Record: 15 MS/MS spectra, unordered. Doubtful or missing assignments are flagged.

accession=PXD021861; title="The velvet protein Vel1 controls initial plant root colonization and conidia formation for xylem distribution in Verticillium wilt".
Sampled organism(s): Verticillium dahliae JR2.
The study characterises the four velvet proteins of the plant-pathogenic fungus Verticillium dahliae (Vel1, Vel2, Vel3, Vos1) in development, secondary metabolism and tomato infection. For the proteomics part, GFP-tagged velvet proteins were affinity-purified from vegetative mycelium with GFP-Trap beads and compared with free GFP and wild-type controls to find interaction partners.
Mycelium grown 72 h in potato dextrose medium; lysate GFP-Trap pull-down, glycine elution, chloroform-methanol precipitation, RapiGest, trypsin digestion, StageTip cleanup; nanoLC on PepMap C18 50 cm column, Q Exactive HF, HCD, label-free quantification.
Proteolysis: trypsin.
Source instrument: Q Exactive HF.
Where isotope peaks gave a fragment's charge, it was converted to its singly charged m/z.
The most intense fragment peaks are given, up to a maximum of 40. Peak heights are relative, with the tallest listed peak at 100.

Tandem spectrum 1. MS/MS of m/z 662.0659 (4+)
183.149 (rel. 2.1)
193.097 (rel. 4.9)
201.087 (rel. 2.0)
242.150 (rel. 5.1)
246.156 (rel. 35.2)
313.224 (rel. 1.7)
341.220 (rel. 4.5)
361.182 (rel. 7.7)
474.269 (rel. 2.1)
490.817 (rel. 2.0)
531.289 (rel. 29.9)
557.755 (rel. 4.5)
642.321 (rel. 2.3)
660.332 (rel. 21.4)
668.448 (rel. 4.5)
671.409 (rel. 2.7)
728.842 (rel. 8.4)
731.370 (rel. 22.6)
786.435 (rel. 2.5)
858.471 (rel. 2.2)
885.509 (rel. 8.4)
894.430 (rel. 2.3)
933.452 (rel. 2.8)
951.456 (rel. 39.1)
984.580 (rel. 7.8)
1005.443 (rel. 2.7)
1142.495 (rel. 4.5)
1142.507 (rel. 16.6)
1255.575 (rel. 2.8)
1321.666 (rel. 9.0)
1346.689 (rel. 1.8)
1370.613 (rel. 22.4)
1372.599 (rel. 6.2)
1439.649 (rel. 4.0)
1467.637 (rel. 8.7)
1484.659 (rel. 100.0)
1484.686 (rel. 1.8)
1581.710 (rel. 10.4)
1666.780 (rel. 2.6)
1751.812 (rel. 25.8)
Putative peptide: LGC(+57.02)YRPEEHIDNPLGYAEGLDAR
Probability correct: 0.99
Mass error: +0.2 ppm
Precursor neutral mass: 2644.234 Da
Peak identities:
m/z 201.087: int AE
m/z 246.156: y(2)
m/z 361.182: y(3)
m/z 474.269: y(4)
m/z 531.289: y(5)
m/z 642.321: y(6)-H2O
m/z 660.332: y(6)
m/z 731.370: y(7)
m/z 894.430: y(8)
m/z 933.452: y(9)-H2O
m/z 951.456: y(9)
m/z 1005.443: b(8)
m/z 1142.507: b(9)
m/z 1255.575: b(10)
m/z 1370.613: b(11)
m/z 1467.637: b(12)-NH3
m/z 1484.659: b(12)
m/z 1581.710: b(13)
m/z 1751.812: b(15)

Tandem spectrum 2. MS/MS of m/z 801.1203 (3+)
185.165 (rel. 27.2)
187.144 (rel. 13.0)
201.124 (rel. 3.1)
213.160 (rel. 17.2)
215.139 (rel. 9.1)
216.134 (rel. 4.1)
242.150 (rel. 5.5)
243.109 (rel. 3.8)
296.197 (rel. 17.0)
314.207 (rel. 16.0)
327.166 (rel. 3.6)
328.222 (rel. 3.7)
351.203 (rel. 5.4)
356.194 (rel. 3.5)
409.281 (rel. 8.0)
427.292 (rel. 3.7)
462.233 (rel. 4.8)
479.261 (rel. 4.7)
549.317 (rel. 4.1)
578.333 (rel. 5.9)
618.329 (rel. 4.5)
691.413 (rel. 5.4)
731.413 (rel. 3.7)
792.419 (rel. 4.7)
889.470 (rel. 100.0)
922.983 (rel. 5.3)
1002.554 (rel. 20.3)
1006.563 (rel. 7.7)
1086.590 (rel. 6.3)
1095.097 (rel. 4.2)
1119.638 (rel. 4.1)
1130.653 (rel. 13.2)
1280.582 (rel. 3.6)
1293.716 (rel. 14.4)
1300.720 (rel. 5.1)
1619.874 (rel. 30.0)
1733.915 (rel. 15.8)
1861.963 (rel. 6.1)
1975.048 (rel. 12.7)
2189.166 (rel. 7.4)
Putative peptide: IVTIIQNPTQYKIPGWFLNR
Probability correct: 0.99
Mass error: +3.0 ppm
Precursor neutral mass: 2400.339 Da
Peak identities:
m/z 185.165: a(2)
m/z 187.144: int TI-CO
m/z 201.124: int VT
m/z 213.160: b(2)
m/z 215.139: int TI
m/z 242.150: int IQ
m/z 243.109: int QN
m/z 296.197: b(3)-H2O
m/z 314.207: b(3)
m/z 327.166: int PTQ
m/z 328.222: int TII
m/z 356.194: int IQN
m/z 409.281: b(4)-H2O
m/z 427.292: b(4)
m/z 549.317: y(4)
m/z 618.329: int PTQYK
m/z 731.413: int PTQYKI
m/z 792.419: y(6)
m/z 889.470: y(7)
m/z 922.983: y(15)-NH3^2+
m/z 1002.554: y(8)
m/z 1086.590: y(18)-NH3^2+
m/z 1095.097: y(18)^2+
m/z 1130.653: y(9)
m/z 1293.716: y(10)
m/z 1619.874: y(13)
m/z 1733.915: y(14)
m/z 1861.963: y(15)
m/z 1975.048: y(16)
m/z 2189.166: y(18)

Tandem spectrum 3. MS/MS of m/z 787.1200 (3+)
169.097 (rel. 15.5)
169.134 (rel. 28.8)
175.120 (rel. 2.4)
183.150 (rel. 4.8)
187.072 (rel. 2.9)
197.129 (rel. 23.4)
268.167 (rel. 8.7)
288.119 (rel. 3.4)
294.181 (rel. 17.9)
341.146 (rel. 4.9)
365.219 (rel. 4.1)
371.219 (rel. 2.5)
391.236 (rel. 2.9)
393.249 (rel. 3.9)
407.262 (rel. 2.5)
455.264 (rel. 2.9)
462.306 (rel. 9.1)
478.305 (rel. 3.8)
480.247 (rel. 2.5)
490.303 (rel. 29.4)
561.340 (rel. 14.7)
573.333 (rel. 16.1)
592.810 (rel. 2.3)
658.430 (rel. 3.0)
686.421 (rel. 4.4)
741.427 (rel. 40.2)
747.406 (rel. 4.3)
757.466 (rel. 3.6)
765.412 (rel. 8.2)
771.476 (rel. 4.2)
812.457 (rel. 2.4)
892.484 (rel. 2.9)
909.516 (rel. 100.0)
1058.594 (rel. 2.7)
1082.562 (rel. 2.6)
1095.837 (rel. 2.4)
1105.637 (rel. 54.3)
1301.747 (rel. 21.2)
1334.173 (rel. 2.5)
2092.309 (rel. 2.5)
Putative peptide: DATPLPVAPPVPVPVPAPAPTTVR
Probability correct: 0.90
Mass error: +3.0 ppm
Precursor neutral mass: 2358.338 Da
Peak identities:
m/z 169.097: int AP
m/z 169.134: int PV-CO
m/z 175.120: y(1)
m/z 187.072: b(2)
m/z 197.129: int PV
m/z 268.167: int PVA
m/z 288.119: b(3)
m/z 294.181: int PPV
m/z 365.219: int PVAP
m/z 371.219: y(7)^2+
m/z 391.236: int PPVP
m/z 393.249: int PVPV
m/z 407.262: int PLPV
m/z 455.264: y(9)^2+
m/z 478.305: int PLPVA
m/z 480.247: b(5)-H2O
m/z 490.303: int PPVPV
m/z 561.340: int PVAPPV
m/z 573.333: y(5)
m/z 741.427: y(7)
m/z 747.406: b(8)-H2O
m/z 765.412: b(8)
m/z 812.457: y(8)
m/z 892.484: y(9)-NH3
m/z 909.516: y(9)
m/z 1058.594: b(11)
m/z 1105.637: y(11)
m/z 1301.747: y(13)

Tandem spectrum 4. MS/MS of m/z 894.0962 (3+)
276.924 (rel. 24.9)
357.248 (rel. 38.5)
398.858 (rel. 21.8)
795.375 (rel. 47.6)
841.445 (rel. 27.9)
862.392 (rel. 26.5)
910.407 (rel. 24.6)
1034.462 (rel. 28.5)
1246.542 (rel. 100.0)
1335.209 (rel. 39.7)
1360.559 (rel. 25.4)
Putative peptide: M(+15.99)GYLSNIVVVDINPDVEAEQSDEK
Probability correct: 0.60
Precursor neutral mass: 2679.267 Da
Peak identities:
m/z 795.375: b(7)
m/z 1034.462: y(9)
m/z 1246.542: y(11)
m/z 1360.559: y(12)

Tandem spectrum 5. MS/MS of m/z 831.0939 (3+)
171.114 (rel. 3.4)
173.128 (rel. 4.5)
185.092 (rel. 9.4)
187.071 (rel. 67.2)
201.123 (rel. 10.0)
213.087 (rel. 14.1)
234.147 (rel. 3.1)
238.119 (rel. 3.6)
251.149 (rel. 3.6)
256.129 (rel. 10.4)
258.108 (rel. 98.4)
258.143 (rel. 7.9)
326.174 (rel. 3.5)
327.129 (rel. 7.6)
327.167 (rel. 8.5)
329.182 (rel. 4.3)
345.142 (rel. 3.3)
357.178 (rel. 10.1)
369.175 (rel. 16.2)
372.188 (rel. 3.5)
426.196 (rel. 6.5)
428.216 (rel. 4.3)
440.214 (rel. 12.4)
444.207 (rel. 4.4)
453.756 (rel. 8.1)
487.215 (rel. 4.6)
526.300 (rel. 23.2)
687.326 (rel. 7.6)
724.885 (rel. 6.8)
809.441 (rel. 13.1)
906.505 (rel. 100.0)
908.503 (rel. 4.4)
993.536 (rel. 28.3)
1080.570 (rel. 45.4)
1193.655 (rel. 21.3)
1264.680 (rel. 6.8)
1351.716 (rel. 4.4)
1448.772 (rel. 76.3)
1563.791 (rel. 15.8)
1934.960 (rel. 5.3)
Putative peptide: DAAVSLGNSLDPSALSSPPSVHLEK
Probability correct: 0.99
Mass error: -0.1 ppm
Precursor neutral mass: 2490.260 Da
Peak identities:
m/z 171.114: int AV
m/z 173.128: int SL-CO
m/z 185.092: int PS
m/z 187.071: b(2)
m/z 201.123: int SL
m/z 213.087: int DP
m/z 238.119: int PSA-H2O
m/z 251.149: int HL
m/z 256.129: int PSA
m/z 258.108: b(3)
m/z 258.143: y(2)-H2O
m/z 329.182: a(4)
m/z 357.178: b(4)
m/z 369.175: int SSPP
m/z 372.188: int SLGN
m/z 426.196: b(5)-H2O
m/z 444.207: b(5)
m/z 453.756: y(8)^2+
m/z 526.300: y(4)
m/z 724.885: y(14)^2+
m/z 809.441: y(7)
m/z 906.505: y(8)
m/z 993.536: y(9)
m/z 1080.570: y(10)
m/z 1193.655: y(11)
m/z 1264.680: y(12)
m/z 1351.716: y(13)
m/z 1448.772: y(14)
m/z 1563.791: y(15)
m/z 1934.960: y(19)

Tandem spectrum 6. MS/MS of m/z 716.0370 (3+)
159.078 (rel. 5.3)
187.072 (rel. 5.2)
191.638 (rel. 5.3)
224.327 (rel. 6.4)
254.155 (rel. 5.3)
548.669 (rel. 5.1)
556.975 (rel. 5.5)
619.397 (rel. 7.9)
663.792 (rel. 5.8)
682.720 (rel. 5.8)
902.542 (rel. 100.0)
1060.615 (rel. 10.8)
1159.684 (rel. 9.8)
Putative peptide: DADEADTVAVVSAPSVFIALR
Probability correct: 0.90
Mass error: -2.9 ppm
Precursor neutral mass: 2145.089 Da
Peak identities:
m/z 159.078: a(2)
m/z 187.072: b(2)
m/z 619.397: y(5)
m/z 902.542: y(8)
m/z 1060.615: y(10)
m/z 1159.684: y(11)

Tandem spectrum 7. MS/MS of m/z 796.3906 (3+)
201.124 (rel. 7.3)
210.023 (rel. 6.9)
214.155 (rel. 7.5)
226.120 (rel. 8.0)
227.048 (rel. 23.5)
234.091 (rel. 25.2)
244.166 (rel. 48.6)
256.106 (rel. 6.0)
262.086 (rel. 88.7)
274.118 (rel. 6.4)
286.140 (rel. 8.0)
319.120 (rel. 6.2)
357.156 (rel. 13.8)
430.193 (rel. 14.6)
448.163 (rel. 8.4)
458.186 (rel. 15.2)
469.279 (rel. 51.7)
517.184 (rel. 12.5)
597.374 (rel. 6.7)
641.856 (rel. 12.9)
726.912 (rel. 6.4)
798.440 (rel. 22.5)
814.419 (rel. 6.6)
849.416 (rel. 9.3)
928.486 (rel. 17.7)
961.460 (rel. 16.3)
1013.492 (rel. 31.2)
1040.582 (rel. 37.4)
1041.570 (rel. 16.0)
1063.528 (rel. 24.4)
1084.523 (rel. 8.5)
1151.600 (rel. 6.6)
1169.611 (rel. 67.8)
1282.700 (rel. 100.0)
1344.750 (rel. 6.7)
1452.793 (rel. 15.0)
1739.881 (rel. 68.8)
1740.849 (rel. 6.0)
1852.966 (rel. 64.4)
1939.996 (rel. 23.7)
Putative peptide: TC(+57.02)WSIGDDGILEIENSKPQPK
Probability correct: 0.99
Mass error: +1.0 ppm
Precursor neutral mass: 2386.150 Da
Peak identities:
m/z 201.124: int SI
m/z 226.120: int PQ
m/z 234.091: a(2)
m/z 244.166: y(2)
m/z 256.106: int WS-H2O
m/z 262.086: b(2)
m/z 274.118: int WS
m/z 286.140: int IGD
m/z 448.163: b(3)
m/z 469.279: y(4)
m/z 517.184: b(4)-H2O
m/z 597.374: y(5)
m/z 641.856: y(11)^2+
m/z 726.912: y(13)^2+
m/z 798.440: y(7)
m/z 1040.582: y(9)
m/z 1063.528: y(19)^2+
m/z 1151.600: y(10)-H2O
m/z 1169.611: y(10)
m/z 1282.700: y(11)
m/z 1452.793: y(13)
m/z 1739.881: y(16)
m/z 1852.966: y(17)
m/z 1939.996: y(18)

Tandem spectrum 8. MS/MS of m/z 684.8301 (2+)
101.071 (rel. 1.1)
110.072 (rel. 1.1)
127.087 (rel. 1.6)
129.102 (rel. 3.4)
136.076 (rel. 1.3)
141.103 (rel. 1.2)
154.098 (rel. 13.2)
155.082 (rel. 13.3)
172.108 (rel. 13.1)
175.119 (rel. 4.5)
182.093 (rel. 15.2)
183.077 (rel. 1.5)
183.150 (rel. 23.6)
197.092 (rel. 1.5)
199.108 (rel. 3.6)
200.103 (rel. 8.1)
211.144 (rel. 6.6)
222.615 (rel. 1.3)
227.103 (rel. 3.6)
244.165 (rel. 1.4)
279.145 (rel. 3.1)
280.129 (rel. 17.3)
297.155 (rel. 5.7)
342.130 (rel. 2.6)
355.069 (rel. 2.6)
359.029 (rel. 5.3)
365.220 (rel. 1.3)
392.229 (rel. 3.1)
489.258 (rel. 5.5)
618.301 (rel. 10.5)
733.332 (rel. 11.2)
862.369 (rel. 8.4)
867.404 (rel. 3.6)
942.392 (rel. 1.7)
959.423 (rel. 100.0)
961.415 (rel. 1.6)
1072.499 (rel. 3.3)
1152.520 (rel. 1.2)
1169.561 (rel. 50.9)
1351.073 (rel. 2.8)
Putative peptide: QAPLPEDEWQR
Probability correct: 0.99
Mass error: -1.0 ppm
Precursor neutral mass: 1367.646 Da
Peak identities:
m/z 101.071: a(1)
m/z 172.108: a(2)
m/z 175.119: y(1)
m/z 182.093: b(2)-H2O
m/z 183.077: b(2)-NH3
m/z 183.150: int PL-CO
m/z 199.108: int PE-CO
m/z 200.103: b(2)
m/z 211.144: int PL
m/z 227.103: int PE
m/z 279.145: b(3)-H2O
m/z 280.129: b(3)-NH3
m/z 297.155: b(3)
m/z 342.130: int PED
m/z 392.229: b(4)-H2O
m/z 489.258: y(3)
m/z 618.301: y(4)
m/z 733.332: y(5)
m/z 862.369: y(6)
m/z 942.392: y(7)-NH3
m/z 959.423: y(7)
m/z 1072.499: y(8)
m/z 1169.561: y(9)

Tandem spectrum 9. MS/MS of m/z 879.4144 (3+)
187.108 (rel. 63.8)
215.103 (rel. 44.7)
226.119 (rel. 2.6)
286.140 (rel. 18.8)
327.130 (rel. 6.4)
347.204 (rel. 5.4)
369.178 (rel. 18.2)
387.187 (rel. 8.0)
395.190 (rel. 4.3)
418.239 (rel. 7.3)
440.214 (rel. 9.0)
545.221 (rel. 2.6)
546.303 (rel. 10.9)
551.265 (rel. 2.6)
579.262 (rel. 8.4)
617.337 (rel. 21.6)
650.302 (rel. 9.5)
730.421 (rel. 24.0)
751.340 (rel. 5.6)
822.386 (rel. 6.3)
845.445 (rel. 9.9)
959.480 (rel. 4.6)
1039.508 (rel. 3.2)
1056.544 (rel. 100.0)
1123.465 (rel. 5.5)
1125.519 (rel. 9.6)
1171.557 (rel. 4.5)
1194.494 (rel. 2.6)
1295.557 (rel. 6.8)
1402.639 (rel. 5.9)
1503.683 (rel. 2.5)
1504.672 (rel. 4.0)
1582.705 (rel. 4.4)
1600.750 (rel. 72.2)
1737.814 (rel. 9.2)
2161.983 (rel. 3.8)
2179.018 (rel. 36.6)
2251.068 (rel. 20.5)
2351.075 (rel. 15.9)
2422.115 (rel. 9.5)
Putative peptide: DVATAGNQAAHPTGSSDPNDLAQATAR
Probability correct: 0.99
Mass error: -0.3 ppm
Precursor neutral mass: 2635.221 Da
Peak identities:
m/z 187.108: a(2)
m/z 215.103: b(2)
m/z 286.140: b(3)
m/z 327.130: int DPN
m/z 347.204: y(3)
m/z 369.178: b(4)-H2O
m/z 387.187: b(4)
m/z 418.239: y(4)
m/z 440.214: b(5)-H2O
m/z 545.221: int PTGSSD
m/z 546.303: y(5)
m/z 617.337: y(6)
m/z 730.421: y(7)
m/z 845.445: y(8)
m/z 959.480: y(9)
m/z 1039.508: y(10)-NH3
m/z 1056.544: y(10)
m/z 1125.519: y(23)^2+
m/z 1171.557: y(11)
m/z 1402.639: y(14)
m/z 1503.683: y(15)
m/z 1600.750: y(16)
m/z 1737.814: y(17)
m/z 2161.983: y(22)-NH3
m/z 2179.018: y(22)
m/z 2351.075: y(24)
m/z 2422.115: y(25)

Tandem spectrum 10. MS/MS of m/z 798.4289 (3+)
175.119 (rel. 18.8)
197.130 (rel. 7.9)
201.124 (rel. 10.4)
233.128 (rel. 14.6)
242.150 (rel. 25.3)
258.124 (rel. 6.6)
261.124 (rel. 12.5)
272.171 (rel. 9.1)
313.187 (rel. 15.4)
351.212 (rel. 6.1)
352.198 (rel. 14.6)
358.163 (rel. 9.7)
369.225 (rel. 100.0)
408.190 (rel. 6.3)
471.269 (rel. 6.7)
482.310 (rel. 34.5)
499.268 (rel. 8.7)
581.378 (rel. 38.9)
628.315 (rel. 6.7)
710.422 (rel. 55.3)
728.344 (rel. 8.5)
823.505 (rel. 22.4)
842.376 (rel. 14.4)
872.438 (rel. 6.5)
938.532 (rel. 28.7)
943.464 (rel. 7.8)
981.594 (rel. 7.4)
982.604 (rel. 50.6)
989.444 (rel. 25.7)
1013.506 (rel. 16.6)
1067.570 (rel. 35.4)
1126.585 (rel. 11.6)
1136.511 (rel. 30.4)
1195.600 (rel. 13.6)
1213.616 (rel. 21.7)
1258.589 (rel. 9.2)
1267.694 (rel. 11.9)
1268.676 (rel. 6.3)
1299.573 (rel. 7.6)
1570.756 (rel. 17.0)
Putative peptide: AAVAWEAGKELSIEDIEVLPPR
Probability correct: 0.99
Mass error: +0.4 ppm
Precursor neutral mass: 2392.265 Da
Peak identities:
m/z 175.119: y(1)
m/z 201.124: int LS
m/z 242.150: b(3)
m/z 258.124: int AW
m/z 272.171: y(2)
m/z 313.187: b(4)
m/z 351.212: y(3)-H2O
m/z 352.198: y(3)-NH3
m/z 358.163: int IED
m/z 369.225: y(3)
m/z 471.269: a(5)
m/z 482.310: y(4)
m/z 499.268: b(5)
m/z 581.378: y(5)
m/z 628.315: b(6)
m/z 710.422: y(6)
m/z 823.505: y(7)
m/z 938.532: y(8)
m/z 1013.506: b(10)
m/z 1067.570: y(9)
m/z 1126.585: b(11)
m/z 1213.616: b(12)
m/z 1267.694: y(11)

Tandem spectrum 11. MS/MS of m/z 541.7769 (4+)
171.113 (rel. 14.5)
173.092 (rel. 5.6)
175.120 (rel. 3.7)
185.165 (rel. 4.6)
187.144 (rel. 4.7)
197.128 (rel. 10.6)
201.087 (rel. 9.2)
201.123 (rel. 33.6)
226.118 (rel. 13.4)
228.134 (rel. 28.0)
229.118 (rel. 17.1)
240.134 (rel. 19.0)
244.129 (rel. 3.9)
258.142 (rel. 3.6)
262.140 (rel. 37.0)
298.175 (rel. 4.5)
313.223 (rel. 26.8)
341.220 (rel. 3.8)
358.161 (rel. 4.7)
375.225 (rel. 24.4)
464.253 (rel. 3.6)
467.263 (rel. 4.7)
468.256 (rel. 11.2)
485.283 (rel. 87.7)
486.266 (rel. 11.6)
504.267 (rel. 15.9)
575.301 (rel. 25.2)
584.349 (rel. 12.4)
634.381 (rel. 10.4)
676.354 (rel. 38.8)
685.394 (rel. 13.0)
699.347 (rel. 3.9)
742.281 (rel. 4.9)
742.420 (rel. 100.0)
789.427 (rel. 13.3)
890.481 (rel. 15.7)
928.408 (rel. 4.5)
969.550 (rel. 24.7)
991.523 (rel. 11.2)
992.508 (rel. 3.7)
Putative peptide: VEEKLDESDKTTLTAEIDK
Probability correct: 0.99
Mass error: -0.4 ppm
Precursor neutral mass: 2163.078 Da
Peak identities:
m/z 201.123: a(2)
m/z 229.118: b(2)
m/z 244.129: y(2)-H2O
m/z 262.140: y(2)
m/z 358.161: b(3)
m/z 375.225: y(3)
m/z 504.267: y(4)
m/z 575.301: y(5)
m/z 676.354: y(6)
m/z 789.427: y(7)
m/z 890.481: y(8)
m/z 991.523: y(9)

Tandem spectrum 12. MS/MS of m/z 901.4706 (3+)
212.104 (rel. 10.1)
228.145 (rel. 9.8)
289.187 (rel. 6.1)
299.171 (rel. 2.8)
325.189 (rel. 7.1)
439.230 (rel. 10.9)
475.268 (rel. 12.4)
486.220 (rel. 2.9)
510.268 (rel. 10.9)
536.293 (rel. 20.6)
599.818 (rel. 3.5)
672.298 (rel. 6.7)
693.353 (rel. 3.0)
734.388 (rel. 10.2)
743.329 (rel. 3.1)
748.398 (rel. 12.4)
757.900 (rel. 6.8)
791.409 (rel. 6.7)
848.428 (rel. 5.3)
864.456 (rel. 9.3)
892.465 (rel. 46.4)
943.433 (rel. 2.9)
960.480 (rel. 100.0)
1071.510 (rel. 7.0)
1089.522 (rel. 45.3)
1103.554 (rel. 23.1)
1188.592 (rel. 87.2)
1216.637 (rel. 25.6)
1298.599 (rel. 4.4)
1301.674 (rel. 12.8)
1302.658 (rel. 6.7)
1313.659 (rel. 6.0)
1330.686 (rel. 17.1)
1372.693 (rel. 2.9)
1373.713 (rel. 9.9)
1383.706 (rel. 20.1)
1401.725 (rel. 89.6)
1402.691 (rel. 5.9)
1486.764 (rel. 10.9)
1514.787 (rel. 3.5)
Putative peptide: RAPPNPTGTPNLNAIVEPDTTAWAAK
Probability correct: 0.99
Mass error: +2.8 ppm
Precursor neutral mass: 2701.390 Da
Peak identities:
m/z 212.104: int PN
m/z 228.145: b(2)
m/z 289.187: y(3)
m/z 299.171: int LNA
m/z 325.189: int PNL
m/z 439.230: int PNLN
m/z 475.268: y(4)
m/z 486.220: int PDTTA
m/z 510.268: int PNLNA
m/z 536.293: b(5)
m/z 599.818: b(12)-H2O^2+
m/z 672.298: int PDTTAW
m/z 734.388: b(7)
m/z 748.398: y(7)
m/z 757.900: b(15)^2+
m/z 791.409: b(8)
m/z 848.428: y(16)-H2O^2+
m/z 892.465: b(9)
m/z 943.433: y(9)-NH3
m/z 960.480: y(9)
m/z 1071.510: y(10)-H2O
m/z 1089.522: y(10)
m/z 1103.554: b(11)
m/z 1188.592: y(11)
m/z 1216.637: b(12)
m/z 1301.674: y(12)
m/z 1313.659: b(13)-NH3
m/z 1330.686: b(13)
m/z 1372.693: y(13)
m/z 1383.706: b(14)-H2O
m/z 1401.725: b(14)
m/z 1486.764: y(14)
m/z 1514.787: b(15)

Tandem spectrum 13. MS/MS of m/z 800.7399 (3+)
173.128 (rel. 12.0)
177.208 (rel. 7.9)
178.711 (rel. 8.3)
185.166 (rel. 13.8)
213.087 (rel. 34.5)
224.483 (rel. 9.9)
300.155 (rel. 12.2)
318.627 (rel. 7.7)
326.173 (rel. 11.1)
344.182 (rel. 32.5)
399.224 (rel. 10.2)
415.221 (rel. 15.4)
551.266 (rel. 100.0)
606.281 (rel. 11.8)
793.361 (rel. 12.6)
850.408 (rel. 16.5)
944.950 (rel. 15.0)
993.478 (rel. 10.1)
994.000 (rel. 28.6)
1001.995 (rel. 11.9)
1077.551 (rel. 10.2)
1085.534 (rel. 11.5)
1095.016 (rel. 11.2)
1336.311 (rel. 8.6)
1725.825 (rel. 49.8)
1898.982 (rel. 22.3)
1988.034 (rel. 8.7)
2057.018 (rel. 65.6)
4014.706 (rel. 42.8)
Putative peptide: (+42.01)-TSLASC(+57.02)IFC(+57.02)KIVKGEIPC(+57.02)FK
Probability correct: 0.90
Mass error: -3.0 ppm
Precursor neutral mass: 2399.198 Da
Peak identities:
m/z 213.087: b(2)-H2O
m/z 300.155: int GEI
m/z 326.173: b(3)-H2O
m/z 344.182: b(3)
m/z 415.221: b(4)
m/z 551.266: y(4)
m/z 850.408: y(7)
m/z 1898.982: y(15)
m/z 2057.018: y(17)

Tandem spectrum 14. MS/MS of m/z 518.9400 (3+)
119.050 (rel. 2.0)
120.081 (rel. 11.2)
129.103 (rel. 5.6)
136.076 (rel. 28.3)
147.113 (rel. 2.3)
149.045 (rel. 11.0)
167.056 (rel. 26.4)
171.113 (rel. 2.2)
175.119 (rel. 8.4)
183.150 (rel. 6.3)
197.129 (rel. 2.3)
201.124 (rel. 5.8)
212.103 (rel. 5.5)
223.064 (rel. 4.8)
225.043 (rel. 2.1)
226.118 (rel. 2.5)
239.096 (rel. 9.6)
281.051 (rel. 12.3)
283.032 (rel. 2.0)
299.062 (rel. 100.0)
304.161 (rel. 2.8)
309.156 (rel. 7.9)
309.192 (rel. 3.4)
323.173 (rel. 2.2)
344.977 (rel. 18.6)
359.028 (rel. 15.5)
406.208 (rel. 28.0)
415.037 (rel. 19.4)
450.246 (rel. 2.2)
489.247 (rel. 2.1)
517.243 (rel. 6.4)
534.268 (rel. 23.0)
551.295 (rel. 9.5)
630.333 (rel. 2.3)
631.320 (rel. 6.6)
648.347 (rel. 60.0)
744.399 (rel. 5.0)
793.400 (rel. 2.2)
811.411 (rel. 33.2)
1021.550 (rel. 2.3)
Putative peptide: AGPPPNPLYPTQFR
Probability correct: 0.99
Mass error: -0.6 ppm
Precursor neutral mass: 1553.798 Da
Peak identities:
m/z 120.081: Imm-F
m/z 136.076: Imm-Y
m/z 175.119: y(1)
m/z 212.103: int PN
m/z 226.118: b(3)
m/z 309.156: int PPN
m/z 323.173: b(4)
m/z 406.208: y(6)^2+
m/z 450.246: y(3)
m/z 517.243: b(6)-NH3
m/z 534.268: b(6)
m/z 551.295: y(4)
m/z 630.333: y(5)-H2O
m/z 631.320: b(7)
m/z 648.347: y(5)
m/z 744.399: b(8)
m/z 793.400: y(6)-H2O
m/z 811.411: y(6)
m/z 1021.550: y(8)

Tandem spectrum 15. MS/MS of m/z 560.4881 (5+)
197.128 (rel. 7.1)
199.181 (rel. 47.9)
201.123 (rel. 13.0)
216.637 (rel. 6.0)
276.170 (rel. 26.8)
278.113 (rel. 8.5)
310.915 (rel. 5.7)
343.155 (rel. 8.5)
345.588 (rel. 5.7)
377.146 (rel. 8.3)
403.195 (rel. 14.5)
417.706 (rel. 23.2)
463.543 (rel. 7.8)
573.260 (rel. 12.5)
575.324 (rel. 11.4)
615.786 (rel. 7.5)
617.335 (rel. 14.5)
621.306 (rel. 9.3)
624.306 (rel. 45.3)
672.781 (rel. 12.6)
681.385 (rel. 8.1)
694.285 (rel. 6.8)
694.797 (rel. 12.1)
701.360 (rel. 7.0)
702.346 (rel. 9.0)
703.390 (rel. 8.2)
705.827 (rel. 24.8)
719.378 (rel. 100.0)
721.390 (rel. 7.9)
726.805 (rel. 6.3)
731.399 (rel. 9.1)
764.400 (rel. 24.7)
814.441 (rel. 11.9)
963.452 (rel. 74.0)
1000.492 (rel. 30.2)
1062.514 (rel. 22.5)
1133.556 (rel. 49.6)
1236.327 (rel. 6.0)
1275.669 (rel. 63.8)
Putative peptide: FKDALKPVFNDLYNAVEDGTETRR
Probability correct: 0.90
Mass error: +0.2 ppm
Precursor neutral mass: 2797.404 Da
Peak identities:
m/z 197.128: int PV
m/z 216.637: y(3)^2+
m/z 276.170: b(2)
m/z 278.113: int YN
m/z 377.146: int FND
m/z 417.706: y(7)^2+
m/z 575.324: b(5)
m/z 615.786: y(11)-NH3^2+
m/z 624.306: y(11)^2+
m/z 701.360: y(6)-H2O
m/z 702.346: y(6)-NH3
m/z 705.827: y(12)^2+
m/z 719.378: y(6)
m/z 963.452: y(8)
m/z 1062.514: y(9)
m/z 1133.556: y(10)
m/z 1275.669: b(11)